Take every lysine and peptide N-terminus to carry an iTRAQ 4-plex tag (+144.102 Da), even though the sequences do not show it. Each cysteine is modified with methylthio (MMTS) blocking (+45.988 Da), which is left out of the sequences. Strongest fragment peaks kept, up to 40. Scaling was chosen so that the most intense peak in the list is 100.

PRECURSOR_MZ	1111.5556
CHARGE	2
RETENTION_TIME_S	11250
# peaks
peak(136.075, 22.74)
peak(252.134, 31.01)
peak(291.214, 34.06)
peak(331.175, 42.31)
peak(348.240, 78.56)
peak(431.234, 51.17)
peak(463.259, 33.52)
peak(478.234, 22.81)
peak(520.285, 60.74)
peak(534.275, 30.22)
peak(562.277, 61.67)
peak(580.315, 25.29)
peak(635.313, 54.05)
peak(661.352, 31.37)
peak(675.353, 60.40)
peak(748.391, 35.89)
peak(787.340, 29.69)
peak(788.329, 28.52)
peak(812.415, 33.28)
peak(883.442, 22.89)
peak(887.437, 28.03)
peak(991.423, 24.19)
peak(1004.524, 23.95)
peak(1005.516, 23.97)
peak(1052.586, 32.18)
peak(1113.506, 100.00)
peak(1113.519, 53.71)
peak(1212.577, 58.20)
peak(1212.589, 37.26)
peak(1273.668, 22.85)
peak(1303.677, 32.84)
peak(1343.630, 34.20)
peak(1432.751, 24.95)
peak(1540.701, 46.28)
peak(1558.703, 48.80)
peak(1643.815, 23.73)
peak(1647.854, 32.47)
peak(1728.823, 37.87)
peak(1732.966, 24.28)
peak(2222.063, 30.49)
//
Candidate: AFDEIADLLEIEDANPFR
How sure: 0.60
Other candidates: NAGFRIALDDVGSGESSLNR (prob. 0.15)
More than one peptide fits the precursor and some of the fragments.
Fragment annotation (top candidate): 478.234 is b3

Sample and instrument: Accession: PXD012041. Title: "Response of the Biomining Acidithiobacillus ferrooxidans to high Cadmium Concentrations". The specimen is from Acidithiobacillus ferrooxidans ATCC 53993. Recorded for this sample: strain: ATCC 53993; material: cells; itraq mix: control (114), adapted to 100 mM CdSO4 (115), 60 min shock in 75 mM CdSO4 (116). Proteolysis was carried out with trypsin. The instrument in this experiment was TripleTOF 5600.